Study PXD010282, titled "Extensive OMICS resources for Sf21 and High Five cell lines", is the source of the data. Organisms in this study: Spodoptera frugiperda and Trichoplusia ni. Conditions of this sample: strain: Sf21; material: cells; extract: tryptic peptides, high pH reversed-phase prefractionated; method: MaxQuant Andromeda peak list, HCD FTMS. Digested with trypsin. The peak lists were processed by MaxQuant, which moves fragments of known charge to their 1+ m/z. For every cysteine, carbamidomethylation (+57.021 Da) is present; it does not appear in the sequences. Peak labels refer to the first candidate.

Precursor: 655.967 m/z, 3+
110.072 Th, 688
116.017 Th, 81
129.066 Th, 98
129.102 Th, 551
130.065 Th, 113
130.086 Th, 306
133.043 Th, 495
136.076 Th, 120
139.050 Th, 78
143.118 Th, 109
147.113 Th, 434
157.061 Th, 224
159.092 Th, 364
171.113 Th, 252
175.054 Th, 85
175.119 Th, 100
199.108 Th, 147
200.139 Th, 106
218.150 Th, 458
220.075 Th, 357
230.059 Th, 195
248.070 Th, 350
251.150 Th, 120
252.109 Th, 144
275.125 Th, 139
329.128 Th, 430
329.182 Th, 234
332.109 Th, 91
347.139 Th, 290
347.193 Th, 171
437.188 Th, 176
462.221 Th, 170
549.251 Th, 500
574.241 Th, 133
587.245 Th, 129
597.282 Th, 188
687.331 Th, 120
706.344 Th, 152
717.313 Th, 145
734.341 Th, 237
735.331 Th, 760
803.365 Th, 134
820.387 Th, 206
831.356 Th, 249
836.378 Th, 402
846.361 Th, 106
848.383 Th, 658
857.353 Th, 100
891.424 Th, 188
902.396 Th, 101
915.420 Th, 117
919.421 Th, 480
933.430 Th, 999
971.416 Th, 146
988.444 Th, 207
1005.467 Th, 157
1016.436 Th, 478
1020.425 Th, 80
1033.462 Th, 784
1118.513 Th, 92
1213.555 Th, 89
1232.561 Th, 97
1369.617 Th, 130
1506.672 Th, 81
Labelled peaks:
y(1)+ +K	147.113
y(2)+ +A	218.150
y(3)+ +E	347.193
y(4)+ +D	462.221
y(5)+ +S	549.251
y(6)+ +W	735.331
y(7)+ +T	836.378
y(8)+ +P	933.430
y(10)+ +AN	1118.513
y(11)+ +N	1232.561
y(12)+ +H	1369.617
y(13)+ +H	1506.672
b(2)+ +CS	248.070
b(3)+ +V	347.139
b(5)+ +LH	597.282
b(6)+ +H	734.341
b(7)+ +N	848.383
b(8)+ +A	919.421
b(9)+ +N	1033.462
y(1)-H2O+	129.102
y(1)-NH3+	130.086
y(2)-H2O+	200.139
y(3)-H2O+	329.182
y(6)-H2O+	717.313
y(8)-H2O+	915.420
b(2)-H2O+	230.059
b(3)-H2O+	329.128
b(7)-NH3+	831.356
b(8)-NH3+	902.396
b(9)-NH3+	1016.436
b(11)-H2O+	1213.555
a(1)+	133.043
a(2)+	220.075
a(6)+	706.344
a(7)+	820.387
a(8)+	891.424
a(9)+	1005.467
int(PT-CO)	171.113
int(PT)	199.108
int(LH)	251.150
int(HN)	252.109
int(HH)	275.125
int(SDE)	332.109
int(HNAN)	437.188
int(PTWSD)	587.245
imm H	110.072
imm W	159.092
Possible sequences: {"CSVLHHNANPTWSDEAK": "confident"}
Bonds covered: 15 of 16
Observed mass: 1964.879 Da